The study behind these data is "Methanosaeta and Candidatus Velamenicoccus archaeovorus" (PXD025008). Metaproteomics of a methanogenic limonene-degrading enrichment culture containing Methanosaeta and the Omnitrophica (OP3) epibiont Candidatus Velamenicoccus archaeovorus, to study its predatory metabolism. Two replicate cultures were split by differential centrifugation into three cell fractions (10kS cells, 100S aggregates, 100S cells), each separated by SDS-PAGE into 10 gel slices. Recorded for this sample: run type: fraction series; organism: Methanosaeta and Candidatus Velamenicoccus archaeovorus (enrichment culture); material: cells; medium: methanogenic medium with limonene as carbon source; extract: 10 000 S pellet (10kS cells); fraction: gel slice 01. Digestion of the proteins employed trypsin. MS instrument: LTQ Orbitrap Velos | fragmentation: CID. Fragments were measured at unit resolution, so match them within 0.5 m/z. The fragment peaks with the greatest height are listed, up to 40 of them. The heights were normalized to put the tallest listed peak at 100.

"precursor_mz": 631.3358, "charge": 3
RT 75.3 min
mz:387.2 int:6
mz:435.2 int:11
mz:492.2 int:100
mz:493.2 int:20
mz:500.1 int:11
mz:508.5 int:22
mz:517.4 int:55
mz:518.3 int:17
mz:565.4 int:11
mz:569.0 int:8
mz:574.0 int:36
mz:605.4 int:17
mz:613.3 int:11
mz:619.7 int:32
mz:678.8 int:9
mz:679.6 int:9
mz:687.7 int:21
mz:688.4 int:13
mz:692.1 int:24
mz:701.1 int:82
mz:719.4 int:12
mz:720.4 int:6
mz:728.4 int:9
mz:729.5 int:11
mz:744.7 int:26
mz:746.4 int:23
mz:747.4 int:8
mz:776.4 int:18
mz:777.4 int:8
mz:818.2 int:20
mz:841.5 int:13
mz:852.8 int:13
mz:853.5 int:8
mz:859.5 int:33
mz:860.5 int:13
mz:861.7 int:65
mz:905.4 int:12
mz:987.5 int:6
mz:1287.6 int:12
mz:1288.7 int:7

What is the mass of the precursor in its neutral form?
First m/z − 1.00728, then × 3: 1890.986 Da.

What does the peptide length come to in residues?
Peptide length = 17 residues.

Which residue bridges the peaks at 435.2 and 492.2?
The difference is 57.0, which corresponds to glycine (G), residue mass 57.0.

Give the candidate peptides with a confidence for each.
GLSFLDLIQEGNIGLM[+15.9949]R, probability 99%

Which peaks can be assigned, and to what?
492.2 is y_4; 701.1 is b_13²⁺; 861.7 is y_15²⁺; 517.4 is y_9²⁺; 574.0 is y_10²⁺; 859.5 is b_8 or b_16²⁺; 744.7 is y_13²⁺; 692.1 is b_13-H2O²⁺; 746.4 is b_7; 508.5 is y_9-H2O²⁺; 687.7 is y_12²⁺; 493.2 is y_4 iso1; 818.2 is y_14²⁺; 776.4 is y_7; 605.4 is y_5; 841.5 is b_8-H2O; 1287.6 is b_12; 719.4 is y_6; 905.4 is y_8; 729.5 is b_14²⁺; 435.2 is y_3; 728.4 is b_7-H2O; 777.4 is y_7 iso1; 747.4 is b_7 iso1; 1288.7 is b_12 iso1; 987.5 is b_9; 387.2 is b_4-H2O

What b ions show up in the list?
b7, b9, b12, b13 and b14.

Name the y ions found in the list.
y3, y4, y5, y6, y7, y8, y9, y10, y12, y13, y14 and y15.

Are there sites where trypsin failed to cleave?
The peptide contains none.